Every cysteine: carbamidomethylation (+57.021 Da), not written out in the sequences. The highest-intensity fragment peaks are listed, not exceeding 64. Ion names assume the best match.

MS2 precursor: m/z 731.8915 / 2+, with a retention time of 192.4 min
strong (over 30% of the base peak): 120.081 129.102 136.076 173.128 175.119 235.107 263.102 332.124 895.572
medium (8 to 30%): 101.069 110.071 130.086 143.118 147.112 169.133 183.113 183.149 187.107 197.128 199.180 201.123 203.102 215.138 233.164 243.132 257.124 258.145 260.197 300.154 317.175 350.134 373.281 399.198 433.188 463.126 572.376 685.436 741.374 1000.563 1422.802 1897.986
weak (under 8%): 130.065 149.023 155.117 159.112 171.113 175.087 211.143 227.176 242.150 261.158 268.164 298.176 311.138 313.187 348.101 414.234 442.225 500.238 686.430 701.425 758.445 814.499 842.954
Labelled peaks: 147.112 y1 +K, 260.197 y2 +L, 373.281 y3 +L, 572.376 y5 +AQ, 701.425 y6 +E, 814.499 y7 +L, 1000.563 y9 +GE, 263.102 b2 +DF, 350.134 b3 +S, 129.102 y1-H2O, 130.086 y1-NH3, 332.124 b3-H2O, 235.107 a2, 258.145 int SIG, 300.154 int IGE, 313.187 int AQL, 120.081 imm F
Hits:
1. DFSIGELEAQLLK (99%)
Chemical formula: C66H107N15O22
Calculated monoisotopic mass: 1461.7715 Da
Intensity explained: 45%
Measured neutral mass: 1461.768 Da

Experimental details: Taxon: Schistosoma mansoni. Conditions of this sample: material: male head; time: adult, 45 days after mouse infection; sex: male. Digestion of the proteins employed trypsin.